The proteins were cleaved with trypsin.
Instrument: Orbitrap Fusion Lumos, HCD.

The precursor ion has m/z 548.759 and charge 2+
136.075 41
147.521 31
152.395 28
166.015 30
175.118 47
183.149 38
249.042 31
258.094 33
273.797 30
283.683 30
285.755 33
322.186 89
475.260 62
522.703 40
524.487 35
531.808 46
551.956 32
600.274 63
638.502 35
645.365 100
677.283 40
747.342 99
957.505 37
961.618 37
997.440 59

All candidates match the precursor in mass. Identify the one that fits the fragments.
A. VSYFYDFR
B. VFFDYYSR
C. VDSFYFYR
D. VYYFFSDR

Choice A, VSYFYDFR.

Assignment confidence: 0.99
Matched peaks: 136.075 is imm(Y); 175.118 is y1; 322.186 is y2; 600.274 is y4; 747.342 is y5; 997.440 is y7